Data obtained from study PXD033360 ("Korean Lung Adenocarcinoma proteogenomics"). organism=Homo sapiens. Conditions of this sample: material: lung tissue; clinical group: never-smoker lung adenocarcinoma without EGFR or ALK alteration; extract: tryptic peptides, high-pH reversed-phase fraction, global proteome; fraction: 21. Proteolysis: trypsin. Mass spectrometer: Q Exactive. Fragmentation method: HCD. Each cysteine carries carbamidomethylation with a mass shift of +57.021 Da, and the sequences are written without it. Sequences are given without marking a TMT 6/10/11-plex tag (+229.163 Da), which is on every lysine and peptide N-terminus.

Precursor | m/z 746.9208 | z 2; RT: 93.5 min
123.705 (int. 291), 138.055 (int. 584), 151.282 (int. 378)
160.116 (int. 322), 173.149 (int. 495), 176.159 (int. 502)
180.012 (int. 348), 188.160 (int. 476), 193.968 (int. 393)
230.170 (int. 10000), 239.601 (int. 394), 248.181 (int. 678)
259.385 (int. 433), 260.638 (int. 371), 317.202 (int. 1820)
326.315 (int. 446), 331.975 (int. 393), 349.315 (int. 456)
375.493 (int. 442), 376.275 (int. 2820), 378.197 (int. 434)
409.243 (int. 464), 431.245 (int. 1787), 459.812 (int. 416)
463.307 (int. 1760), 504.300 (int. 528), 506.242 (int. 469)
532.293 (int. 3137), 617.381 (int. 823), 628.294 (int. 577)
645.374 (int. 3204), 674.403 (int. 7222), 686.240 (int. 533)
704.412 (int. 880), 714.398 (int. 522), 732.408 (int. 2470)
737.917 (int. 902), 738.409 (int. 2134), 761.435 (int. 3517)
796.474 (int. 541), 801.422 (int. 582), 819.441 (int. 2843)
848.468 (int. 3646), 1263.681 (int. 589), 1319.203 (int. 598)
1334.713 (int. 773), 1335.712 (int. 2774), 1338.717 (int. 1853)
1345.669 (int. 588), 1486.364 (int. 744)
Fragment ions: y1 376.275, y2 463.307, y4 674.403, y5 761.435, y6 848.468, b1 317.202, b2 431.245, b3 532.293, b4 645.374, b5 732.408, b6 819.441, b5-18 714.398, b6-18 801.422, a3 504.300, a4 617.381, a5 704.412, precursor-18(2+) 737.917, precursor-17(2+) 738.409, cleaved tag 230.170
Possible peptides:
1. SNTLSSPNSK: 99%
Modified residues: only the fixed ones
Molecular formula: C57[13C]8H111N15[15N]2O22
Precursor mass error: -1.9 ppm
Matched intensity: 73%
Bonds covered: 8 of 9
Protein match: Tumor necrosis factor ligand superfamily member 10 (TNFSF10, P50591)
Residues: 133-142
Observed mass: 1491.827 Da